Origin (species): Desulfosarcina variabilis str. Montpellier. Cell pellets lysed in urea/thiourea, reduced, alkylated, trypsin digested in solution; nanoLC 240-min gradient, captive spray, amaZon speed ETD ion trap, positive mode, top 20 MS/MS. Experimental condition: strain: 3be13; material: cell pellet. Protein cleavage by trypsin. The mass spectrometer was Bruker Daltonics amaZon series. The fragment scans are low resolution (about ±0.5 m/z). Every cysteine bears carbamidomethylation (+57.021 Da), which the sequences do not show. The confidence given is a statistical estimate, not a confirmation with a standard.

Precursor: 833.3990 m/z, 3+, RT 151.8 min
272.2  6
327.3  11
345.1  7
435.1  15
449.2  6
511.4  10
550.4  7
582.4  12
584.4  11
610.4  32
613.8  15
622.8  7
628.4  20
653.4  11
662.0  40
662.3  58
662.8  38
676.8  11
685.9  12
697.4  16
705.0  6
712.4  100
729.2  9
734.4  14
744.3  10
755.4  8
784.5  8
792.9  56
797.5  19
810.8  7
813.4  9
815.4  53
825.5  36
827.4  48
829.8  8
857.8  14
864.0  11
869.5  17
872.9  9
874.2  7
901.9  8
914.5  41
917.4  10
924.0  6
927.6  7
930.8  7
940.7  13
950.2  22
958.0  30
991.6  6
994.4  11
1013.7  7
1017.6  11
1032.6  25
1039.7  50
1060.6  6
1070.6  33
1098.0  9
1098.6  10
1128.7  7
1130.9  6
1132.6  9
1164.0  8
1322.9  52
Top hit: TKEPGALGDPLYQDVCTAFMER (0.99)
Calculated mass: 2497.1617 Da
Mass error: +5.4 ppm
Intensity explained: 40%
Backbone bonds with an ion: 10 of 21
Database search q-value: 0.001
Observed mass: 2497.175 Da
Residues the ladder does not order: T1-E3, P4-A6, G8-D9, P10-Q13, D14-V15, C16-T17, E21-R22
Peak assignments:
272.2  6 = ?
327.3  11 = y5²⁺
345.1  7 = ?
435.1  15 = y3
449.2  6 = ?
511.4  10 = ?
550.4  7 = ?
582.4  12 = y4
584.4  11 = b6
610.4  32 = ?
613.8  15 = ?
622.8  7 = ?
628.4  20 = ?
653.4  11 = y5
662.0  40 = ?
662.3  58 = ?
662.8  38 = ?
676.8  11 = b13-H2O²⁺
685.9  12 = b13²⁺
697.4  16 = b7
705.0  6 = ?
712.4  100 = ?
729.2  9 = ?
734.4  14 = b14-H2O²⁺
744.3  10 = ?
755.4  8 = ?
784.5  8 = ?
792.9  56 = b15²⁺
797.5  19 = ?
810.8  7 = ?
813.4  9 = ?
815.4  53 = y13²⁺
825.5  36 = ?
827.4  48 = p-H2O³⁺
829.8  8 = ?
857.8  14 = ?
864.0  11 = b16-H2O²⁺ or y14-H2O²⁺
869.5  17 = b9
872.9  9 = y14²⁺ or b16²⁺
874.2  7 = ?
901.9  8 = ?
914.5  41 = y7
917.4  10 = ?
924.0  6 = ?
927.6  7 = ?
930.8  7 = ?
940.7  13 = ?
950.2  22 = b18-H2O²⁺
958.0  30 = y16²⁺
991.6  6 = ?
994.4  11 = ?
1013.7  7 = ?
1017.6  11 = ?
1032.6  25 = b19²⁺
1039.7  50 = ?
1060.6  6 = ?
1070.6  33 = y19²⁺
1098.0  9 = b20²⁺
1098.6  10 = ?
1128.7  7 = y9
1130.9  6 = ?
1132.6  9 = ?
1164.0  8 = ?
1322.9  52 = ?